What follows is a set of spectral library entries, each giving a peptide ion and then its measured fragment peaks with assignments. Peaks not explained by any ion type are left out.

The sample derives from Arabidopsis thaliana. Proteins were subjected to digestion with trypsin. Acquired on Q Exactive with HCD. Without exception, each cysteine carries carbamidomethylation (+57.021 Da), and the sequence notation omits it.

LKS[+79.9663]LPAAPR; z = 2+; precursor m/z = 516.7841
175.119 5 y1
224.175 3 b2-H2O
225.160 4 b2-NH3
242.186 35 b2
255.144 3 y2-NH3
272.172 15 y2
311.208 16 b3-H3PO4
343.208 5 y3
409.186 3 b3
411.253 14 y8-H3PO4(2+)
414.245 4 y4
424.292 15 b4-H3PO4
460.242 17 y8(2+)
467.795 80 p-H3PO4(2+)
511.299 92 y5
624.383 31 y6
663.419 4 b7-H3PO4
693.404 100 y7-H3PO4
791.380 28 y7
821.499 2 y8-H3PO4
Match probability: 99%

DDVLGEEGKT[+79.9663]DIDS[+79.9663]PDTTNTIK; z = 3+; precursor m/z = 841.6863
186.124 8 int(GK)
203.067 10 a2
231.061 28 b2
302.135 16 a3
330.130 100 b3
361.245 7 y3
429.200 5 int(LGEE)
443.214 12 b4
445.234 17 y8(2+)
475.287 6 y4
500.235 9 b5
537.260 16 y10-H3PO4(2+)
576.336 5 y5
629.279 6 b6
677.381 15 y6
792.412 7 y7
809.023 44 p-H3PO4(3+)
834.380 10 y15-H3PO4(2+)
871.453 5 y8-H2O
883.369 11 y15(2+)
889.460 32 y8
898.903 7 y16-H3PO4(2+)
938.886 7 y16-H2O(2+)
958.477 8 y9-H3PO4
991.933 44 y18-H3PO4(2+)
1031.918 9 y18-H2O(2+)
1040.922 42 y18(2+)
1048.473 19 y19-H3PO4(2+)
1056.464 11 y9
1073.511 15 y10-H3PO4
1088.454 7 y19-H2O(2+)
1097.470 21 y19(2+)
1171.499 11 y10
1239.481 11 b11
1352.563 8 b12
1482.633 5 y13-H3PO4
Match probability: 99%

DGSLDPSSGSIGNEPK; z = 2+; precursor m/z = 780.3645
242.077 8 b3-H2O
244.165 9 y2
260.088 28 b3
355.162 9 b4-H2O
373.172 6 b4
470.187 10 b5-H2O
488.199 29 b5
536.768 20 y11(2+)
544.273 10 y5
594.281 10 y12(2+)
801.414 8 y8
888.437 9 y9
975.468 9 y10
1072.527 100 y11
1187.554 33 y12
Match probability: 99%